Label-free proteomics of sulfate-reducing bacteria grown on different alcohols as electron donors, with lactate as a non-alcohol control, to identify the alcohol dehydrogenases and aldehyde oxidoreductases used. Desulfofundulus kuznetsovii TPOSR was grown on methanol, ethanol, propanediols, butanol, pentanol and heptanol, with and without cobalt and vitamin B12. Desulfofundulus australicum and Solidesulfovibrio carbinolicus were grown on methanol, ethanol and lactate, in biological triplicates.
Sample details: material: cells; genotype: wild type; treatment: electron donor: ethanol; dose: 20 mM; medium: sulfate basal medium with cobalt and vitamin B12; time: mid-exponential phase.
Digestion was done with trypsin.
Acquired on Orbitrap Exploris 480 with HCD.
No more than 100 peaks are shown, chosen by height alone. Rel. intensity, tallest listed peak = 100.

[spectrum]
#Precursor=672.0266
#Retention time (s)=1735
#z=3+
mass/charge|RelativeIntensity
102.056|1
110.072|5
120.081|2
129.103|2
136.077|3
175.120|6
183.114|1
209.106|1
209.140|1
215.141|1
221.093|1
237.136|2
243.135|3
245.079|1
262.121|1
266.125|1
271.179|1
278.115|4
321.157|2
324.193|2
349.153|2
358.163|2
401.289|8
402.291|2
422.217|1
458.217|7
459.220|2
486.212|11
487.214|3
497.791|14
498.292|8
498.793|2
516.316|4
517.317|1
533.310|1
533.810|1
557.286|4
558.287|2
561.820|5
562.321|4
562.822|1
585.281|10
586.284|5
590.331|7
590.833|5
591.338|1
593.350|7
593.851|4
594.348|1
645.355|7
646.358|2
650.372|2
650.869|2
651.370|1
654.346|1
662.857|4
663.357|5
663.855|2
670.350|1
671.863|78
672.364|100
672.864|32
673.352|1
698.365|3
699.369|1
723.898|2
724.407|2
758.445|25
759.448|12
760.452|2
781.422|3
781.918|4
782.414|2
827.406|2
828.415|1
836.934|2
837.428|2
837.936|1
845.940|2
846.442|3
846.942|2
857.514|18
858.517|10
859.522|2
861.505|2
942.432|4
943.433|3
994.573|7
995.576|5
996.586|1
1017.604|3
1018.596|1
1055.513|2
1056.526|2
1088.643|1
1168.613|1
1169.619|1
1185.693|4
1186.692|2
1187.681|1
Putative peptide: [Gln->pyro-Glu]-QVLEDFNPAGVTDEKLKK 0.90
PTMs: cyclisation to pyroglutamate on the N-terminus
Molecular formula: C90H144N22O30
Calculated monoisotopic mass: 2013.0419 Da
Error: +8.0 ppm
Bond coverage: 8 of 17
From protein: TolC family protein (C3Y92_01715, A0A4P6HH02)
Protein positions: 345-362
Neutral mass: 2013.058 Da
Stretches of unproven order: Q1-L3, G10-V11, T12-K18
Fragment matches: 593.350 y11^2+, 593.851 y11^2+ 13C, 1185.693 y11, 781.918 y14^2+ 13C, 781.422 y14^2+, 846.442 y15^2+ 13C, 1017.604 y9, 650.372 y12^2+, 1186.692 y11 13C, 129.103 y1-18, 650.869 y12^2+ 13C, 324.193 b3, 845.940 y15^2+, 837.428 y15-17^2+, 120.081 immonium F, 782.414 y14^2+ 13C2, 836.934 y15-18^2+, 861.505 y7, 723.898 y13^2+, 724.407 y13^2+ 13C, 846.942 y15^2+ 13C2, 594.348 y11^2+ 13C2, 102.056 immonium E, 183.114 a2, 1088.643 y10, 837.936 y15-17^2+ 13C, 651.370 y12^2+ 13C2